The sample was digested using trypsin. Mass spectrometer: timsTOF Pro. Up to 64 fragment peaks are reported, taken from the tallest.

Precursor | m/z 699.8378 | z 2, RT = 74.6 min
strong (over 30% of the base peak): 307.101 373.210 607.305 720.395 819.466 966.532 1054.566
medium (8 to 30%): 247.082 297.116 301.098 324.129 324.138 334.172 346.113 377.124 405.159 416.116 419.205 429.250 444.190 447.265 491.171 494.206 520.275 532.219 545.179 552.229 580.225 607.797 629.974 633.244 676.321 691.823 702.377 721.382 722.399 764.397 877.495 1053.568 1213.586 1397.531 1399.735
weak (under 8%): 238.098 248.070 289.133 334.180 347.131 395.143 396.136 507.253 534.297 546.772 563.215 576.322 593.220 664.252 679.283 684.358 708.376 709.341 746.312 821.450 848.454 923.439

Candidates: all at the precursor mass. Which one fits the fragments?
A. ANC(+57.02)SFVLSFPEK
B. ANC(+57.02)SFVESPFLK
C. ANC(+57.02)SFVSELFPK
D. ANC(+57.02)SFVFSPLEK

A, sequence ANC(+57.02)SFVLSFPEK. How many b and y ions match? 11 for A, 9 for B, 9 for C and 9 for D.

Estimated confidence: very strong, 99%
Ion assignments: y3 (373.21); y4 (520.28); y5 (607.31); y6 (720.40); y7 (819.47); y8 (966.53); y9 (1053.57); y10 (1213.59); b3 (346.11); b5 (580.23); b6 (679.28); y6-18 (702.38); b4-17 (416.12); a5 (552.23); int. C(+57.02)S (248.07); int. C(+57.02)SF (395.14); int. C(+57.02)SFV (494.21); y9+i (1054.57)